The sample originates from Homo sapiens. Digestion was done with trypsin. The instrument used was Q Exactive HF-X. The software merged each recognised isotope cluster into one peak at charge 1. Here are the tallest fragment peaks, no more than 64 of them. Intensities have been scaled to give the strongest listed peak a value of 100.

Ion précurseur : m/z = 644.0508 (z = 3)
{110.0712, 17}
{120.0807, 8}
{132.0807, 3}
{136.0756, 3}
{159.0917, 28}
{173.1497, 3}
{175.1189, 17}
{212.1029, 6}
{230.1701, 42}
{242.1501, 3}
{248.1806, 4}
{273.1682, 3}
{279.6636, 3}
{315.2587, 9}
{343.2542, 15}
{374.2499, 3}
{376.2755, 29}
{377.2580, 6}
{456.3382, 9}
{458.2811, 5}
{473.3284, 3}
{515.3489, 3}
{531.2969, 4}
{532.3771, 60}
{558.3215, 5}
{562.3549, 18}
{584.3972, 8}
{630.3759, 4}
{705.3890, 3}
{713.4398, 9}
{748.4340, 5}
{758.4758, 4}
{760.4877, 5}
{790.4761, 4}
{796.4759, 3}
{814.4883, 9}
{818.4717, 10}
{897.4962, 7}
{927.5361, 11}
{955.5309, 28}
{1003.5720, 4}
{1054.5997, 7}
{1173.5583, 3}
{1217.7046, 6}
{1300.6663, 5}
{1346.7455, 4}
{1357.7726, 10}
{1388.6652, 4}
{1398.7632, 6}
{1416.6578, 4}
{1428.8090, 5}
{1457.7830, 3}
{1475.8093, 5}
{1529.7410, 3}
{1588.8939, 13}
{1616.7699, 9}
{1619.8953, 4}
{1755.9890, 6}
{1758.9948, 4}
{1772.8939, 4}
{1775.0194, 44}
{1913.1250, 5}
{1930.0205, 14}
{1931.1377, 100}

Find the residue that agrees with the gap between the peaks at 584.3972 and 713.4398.
Measured gap 129.0426 versus residue mass 129.0426: a match to glutamate (E).

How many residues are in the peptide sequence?
12 residues long.

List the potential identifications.
(tmt)-ILQETLNELDK(tmt)R
Certainty: 0.99

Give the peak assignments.
175.1189  y1
230.1701  tag ion
315.2587  a1
343.2542  b1
456.3382  b2
515.3489  y2-NH3
532.3771  y2
584.3972  b3
630.3759  y3-NH3
713.4398  b4
760.4877  y4
796.4759  b5-H2O
814.4883  b5
1003.5720  y6
1217.7046  y8
1346.7455  y9
1398.7632  b10
1457.7830  y10-NH3

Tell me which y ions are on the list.
y1, y2, y4, y6, y8 and y9.

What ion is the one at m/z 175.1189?
The ion at m/z 175.1189 is y1, corresponding to the last residue (R), charge 1+.

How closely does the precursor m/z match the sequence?
The mass error is +0.3 ppm, as the calculated m/z is 644.0506.

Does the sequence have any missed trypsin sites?
Yes, 1; the enzyme did not cut after K11.